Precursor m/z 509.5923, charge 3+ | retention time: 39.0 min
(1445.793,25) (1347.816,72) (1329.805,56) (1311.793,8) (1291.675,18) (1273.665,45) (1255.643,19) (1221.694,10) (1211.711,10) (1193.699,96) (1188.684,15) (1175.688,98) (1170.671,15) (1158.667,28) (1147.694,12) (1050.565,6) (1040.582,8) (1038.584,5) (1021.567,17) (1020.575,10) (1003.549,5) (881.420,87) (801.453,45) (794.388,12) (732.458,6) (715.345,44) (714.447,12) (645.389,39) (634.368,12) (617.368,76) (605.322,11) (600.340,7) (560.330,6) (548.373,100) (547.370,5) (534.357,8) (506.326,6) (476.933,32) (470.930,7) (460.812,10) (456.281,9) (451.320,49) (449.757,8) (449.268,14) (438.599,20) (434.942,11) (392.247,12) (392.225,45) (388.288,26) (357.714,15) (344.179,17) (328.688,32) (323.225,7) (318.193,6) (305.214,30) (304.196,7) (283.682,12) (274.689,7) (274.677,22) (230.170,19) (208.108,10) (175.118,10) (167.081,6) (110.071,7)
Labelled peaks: 274.68 (b2++) | 274.69 (y2++) | 305.21 (cleaved tag) | 357.71 (b4-H3PO4++) | 392.25 (b1+) | 451.32 (y1+) | 476.93 (p-H3PO4+++) | 548.37 (y2+) | 617.37 (b3-H3PO4+) | 714.45 (y4-H3PO4+) | 715.35 (b3+) | 794.39 (b4-H2O+) | 881.42 (b5-H3PO4+)
Peptide matches:
  [+304.2071]-SRS[+79.9663]PS[+79.9663]PK[+304.2071] - 0.99
Molecular formula: C47[13C]14H107N13[15N]4O23P2; Calculated mass: 1525.7552 Da; Precursor mass error: -0.1 ppm; Share of listed intensity explained: 33%; Bond coverage: 5 of 6; Organism: Mus musculus; Neutral mass: 1525.755 Da

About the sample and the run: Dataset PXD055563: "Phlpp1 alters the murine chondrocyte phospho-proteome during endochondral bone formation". The biological source of the sample is Mus musculus. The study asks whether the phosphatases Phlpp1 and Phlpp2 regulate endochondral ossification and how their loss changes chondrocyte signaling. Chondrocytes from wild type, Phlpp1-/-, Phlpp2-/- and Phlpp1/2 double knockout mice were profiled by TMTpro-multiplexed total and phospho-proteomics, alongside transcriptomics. Sample conditions: material: chondrocytes; extract: phosphopeptide enriched (Fe-NTA); fraction: 04. Digestion was done with trypsin. Acquisition was done on Orbitrap Fusion Lumos.